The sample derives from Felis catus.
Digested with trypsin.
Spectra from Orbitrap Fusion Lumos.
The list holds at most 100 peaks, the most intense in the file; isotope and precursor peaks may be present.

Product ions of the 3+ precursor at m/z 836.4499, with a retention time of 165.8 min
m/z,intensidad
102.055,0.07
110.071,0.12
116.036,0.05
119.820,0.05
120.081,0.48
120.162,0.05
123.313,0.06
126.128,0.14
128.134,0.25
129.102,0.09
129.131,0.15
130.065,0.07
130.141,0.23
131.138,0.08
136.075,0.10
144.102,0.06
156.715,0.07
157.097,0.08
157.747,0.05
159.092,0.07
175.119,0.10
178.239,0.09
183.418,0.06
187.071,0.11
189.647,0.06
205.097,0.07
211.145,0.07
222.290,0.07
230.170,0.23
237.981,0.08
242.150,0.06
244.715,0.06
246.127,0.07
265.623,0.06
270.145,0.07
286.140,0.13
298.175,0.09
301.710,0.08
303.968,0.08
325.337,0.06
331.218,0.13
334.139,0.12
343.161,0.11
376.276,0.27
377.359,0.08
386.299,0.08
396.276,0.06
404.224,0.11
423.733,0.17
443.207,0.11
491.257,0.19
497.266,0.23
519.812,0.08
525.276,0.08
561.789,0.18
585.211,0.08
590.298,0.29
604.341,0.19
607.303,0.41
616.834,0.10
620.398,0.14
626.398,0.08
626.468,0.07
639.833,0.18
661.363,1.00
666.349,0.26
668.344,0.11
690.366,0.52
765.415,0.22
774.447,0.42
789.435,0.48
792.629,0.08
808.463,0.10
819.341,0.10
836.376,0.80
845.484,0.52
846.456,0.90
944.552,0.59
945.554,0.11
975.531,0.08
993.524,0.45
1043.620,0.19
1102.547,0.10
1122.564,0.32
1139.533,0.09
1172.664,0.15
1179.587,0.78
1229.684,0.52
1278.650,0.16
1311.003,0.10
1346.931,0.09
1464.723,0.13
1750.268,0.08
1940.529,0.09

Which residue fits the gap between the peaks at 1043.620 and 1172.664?
Peak-to-peak difference 129.044; matches glutamate (E), residue mass 129.043.

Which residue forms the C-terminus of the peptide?
It is arginine (R).

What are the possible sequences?
(+229.16)-TPFDVGFEGVGEVVALGLSASAR, secure

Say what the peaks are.
102.055 imm(E)
120.081 imm(F)
126.128 reporter
128.134 reporter
129.102 int VG-CO
129.131 reporter
130.141 reporter
131.138 reporter
157.097 int VG
175.119 y1
187.071 int EG
205.097 int GF
230.170 cleaved tag
242.150 int ALG
286.140 int EGV
331.218 b1
334.139 int GFE
343.161 int EGVG
404.224 y4
491.257 y5
604.341 y6
661.363 y7
690.366 b4
774.447 y8
789.435 b5
845.484 y9
846.456 b6
944.552 y10
945.554 y10 isotope
993.524 b7
1043.620 y11
1122.564 b8
1172.664 y12
1179.587 b9
1229.684 y13
1278.650 b10
1464.723 b12